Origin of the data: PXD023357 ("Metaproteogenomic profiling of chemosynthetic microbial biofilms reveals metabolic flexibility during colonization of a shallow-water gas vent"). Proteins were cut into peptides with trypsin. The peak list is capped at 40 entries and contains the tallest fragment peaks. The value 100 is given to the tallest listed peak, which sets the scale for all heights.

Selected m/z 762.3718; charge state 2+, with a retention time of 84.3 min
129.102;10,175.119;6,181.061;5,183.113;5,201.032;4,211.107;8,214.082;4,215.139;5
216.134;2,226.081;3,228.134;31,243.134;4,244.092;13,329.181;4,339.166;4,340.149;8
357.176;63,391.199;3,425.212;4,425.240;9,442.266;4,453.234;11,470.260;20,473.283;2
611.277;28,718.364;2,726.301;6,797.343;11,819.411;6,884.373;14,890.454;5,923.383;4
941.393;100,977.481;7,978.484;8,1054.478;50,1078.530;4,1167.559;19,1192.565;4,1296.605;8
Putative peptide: LNELIGSADGESYR
Confidence: 0.99
Modified residues: none; Formula: C64H102N18O25; Precursor error: +1.8 ppm; Bond coverage: 10 of 13; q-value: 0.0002; Observed mass: 1522.729 Da
Matched peaks: 941.393: y9; 357.176: b3; 1054.478: y10; 228.134: b2; 611.277: y5; 470.260: b4; 1167.559: y11; 884.373: y8; 244.092: internal NE; 453.234: b4-NH3; 797.343: y7; 211.107: b2-NH3; 340.149: b3-NH3; 1296.605: y12; 175.119: y1; 726.301: y6; 215.139: internal EL-CO; 923.383: y9-H2O; 243.134: internal EL; 425.212: y3; 442.266: a4; 339.166: b3-H2O; 329.181: a3; 226.081: internal NE-H2O